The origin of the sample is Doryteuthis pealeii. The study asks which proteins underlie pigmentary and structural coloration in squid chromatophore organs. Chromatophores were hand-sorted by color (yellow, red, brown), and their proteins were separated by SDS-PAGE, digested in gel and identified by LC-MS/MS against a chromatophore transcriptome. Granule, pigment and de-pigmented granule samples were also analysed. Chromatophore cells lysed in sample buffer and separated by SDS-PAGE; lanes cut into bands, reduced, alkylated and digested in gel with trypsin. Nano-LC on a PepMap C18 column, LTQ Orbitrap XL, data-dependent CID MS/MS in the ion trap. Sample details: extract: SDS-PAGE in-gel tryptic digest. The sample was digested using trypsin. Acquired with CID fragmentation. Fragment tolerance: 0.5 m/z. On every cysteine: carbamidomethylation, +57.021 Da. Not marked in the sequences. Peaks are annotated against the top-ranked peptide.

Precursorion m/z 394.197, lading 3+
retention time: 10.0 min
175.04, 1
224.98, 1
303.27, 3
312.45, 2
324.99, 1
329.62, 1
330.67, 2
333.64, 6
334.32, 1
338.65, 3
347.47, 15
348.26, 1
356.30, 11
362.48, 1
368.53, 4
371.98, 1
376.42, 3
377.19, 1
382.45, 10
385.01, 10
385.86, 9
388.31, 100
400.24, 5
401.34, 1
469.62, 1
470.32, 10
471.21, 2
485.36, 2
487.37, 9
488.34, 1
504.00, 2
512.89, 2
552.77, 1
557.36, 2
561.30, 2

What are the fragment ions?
{"p-H2O+++": 388.31, "y6-H2O++ or b6++": 347.47, "y6++": 356.30, "b4+": 470.32, "b7-H2O++": 382.45, "y4+": 487.37, "y3+": 400.24, "y2+": 303.27, "b6-H2O++": 338.65, "b5+": 557.36, "b4+ 13C": 471.21, "y3+ 13C": 401.34, "y4+ 13C": 488.34}

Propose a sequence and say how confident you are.
RPSESHSPQR
P(correct): 0.99

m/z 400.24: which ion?
m/z 400.24 corresponds to y3+, i.e. the last 3 residues (PQR), charge 1+.

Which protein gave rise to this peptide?
Reflectin-like protein B1 (D3UA45), residues 216 to 225.